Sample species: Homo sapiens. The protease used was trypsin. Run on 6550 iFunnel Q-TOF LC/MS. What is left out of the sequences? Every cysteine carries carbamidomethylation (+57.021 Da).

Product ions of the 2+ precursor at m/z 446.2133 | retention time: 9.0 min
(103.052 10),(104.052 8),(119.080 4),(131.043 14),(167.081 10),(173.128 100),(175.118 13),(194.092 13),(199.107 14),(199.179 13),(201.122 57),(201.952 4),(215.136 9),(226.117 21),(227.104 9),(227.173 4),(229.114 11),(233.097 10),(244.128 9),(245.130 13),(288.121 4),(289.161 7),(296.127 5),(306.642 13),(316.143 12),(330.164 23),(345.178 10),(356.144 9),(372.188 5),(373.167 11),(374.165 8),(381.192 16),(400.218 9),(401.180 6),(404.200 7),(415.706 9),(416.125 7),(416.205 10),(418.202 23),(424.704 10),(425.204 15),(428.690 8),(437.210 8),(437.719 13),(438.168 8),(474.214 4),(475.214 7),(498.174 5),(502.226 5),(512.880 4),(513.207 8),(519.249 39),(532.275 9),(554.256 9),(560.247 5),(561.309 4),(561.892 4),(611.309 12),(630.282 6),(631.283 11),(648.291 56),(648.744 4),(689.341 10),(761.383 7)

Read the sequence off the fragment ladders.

The precursor appears at m/z 446.2133 with charge 2+; its neutral mass is 890.412 Da.

From the C-terminus, the y series, with water plus one proton (19.018) as its origin:
y1 175.118: +156.100 = R
y2 289.161: +114.043 = N
y3 418.202: +129.041 = E
y4 519.249: +101.047 = T
y5 648.291: +129.042 = E
y6 761.383: +113.092 = L/I
From the last y ion to the whole peptide (MH+): 130.04 = S with the terminal +43.01

b fragments, read from the N-terminus, starting with one proton (1.007):
b1 131.043: +130.036 = S with the terminal +43.01
b2 244.128: +113.085 = L/I
b3 373.167: +129.039 = E
b4 474.214: +101.047 = T
Final b -> MH+ less water: 399.19 = unidentified residues

Peptide match [Carbamyl]-SLETENR; calc. mass 890.409 Da. Telling L from I takes more than these masses.

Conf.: 0.90
Annotation:
131.04  b1
175.12  y1
226.12  b2-H2O
244.13  b2
289.16  y2
345.18  a3
372.19  y6-H2O 2+
373.17  b3
381.19  y6 2+
401.18  y3-NH3
418.20  y3
437.21  parent-H2O 2+
474.21  b4
502.23  y4-NH3
519.25  y4
630.28  y5-H2O
648.29  y5
761.38  y6